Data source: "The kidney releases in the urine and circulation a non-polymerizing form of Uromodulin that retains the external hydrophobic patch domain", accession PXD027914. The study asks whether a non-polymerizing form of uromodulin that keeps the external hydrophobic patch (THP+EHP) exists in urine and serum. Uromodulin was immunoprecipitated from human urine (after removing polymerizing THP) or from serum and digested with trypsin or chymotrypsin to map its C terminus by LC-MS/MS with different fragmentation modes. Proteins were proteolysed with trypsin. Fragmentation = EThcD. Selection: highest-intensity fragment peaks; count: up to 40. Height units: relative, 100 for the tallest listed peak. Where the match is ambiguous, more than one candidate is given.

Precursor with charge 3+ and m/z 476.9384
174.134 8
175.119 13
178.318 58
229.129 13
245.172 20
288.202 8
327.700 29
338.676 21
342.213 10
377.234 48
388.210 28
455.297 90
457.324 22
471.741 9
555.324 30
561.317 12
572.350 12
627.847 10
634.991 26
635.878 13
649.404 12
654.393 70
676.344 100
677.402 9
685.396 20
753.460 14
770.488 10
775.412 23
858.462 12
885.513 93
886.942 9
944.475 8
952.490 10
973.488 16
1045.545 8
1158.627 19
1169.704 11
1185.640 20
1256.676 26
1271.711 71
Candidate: RALVDVVDC[Carbamidomethyl]LLR, probability 99%
Modifications: carbamidomethylation on C9; Molecular formula: C61H109N19O18S; Calculated mass: 1427.7919 Da; Bonds covered: 10 of 11; Residues the ladder does not order: L3-V4
Fragment matches: 174.134 c1 | 175.119 y1 | 245.172 c2 | 288.202 y2 | 327.700 b6 2+ | 338.676 y5 2+ | 377.234 b7 2+ | 388.210 y6 2+ | 457.324 c4 | 555.324 b5 | 561.317 y4 | 572.350 c5 | 627.847 b11 2+ | 654.393 b6 | 676.344 y5 | 753.460 b7 | 770.488 c7 | 775.412 y6 | 858.462 z7 | 885.513 c8 | 973.488 z8 | 1045.545 c9 | 1158.627 c10 | 1185.640 z10 | 1256.676 z11 | 1271.711 c11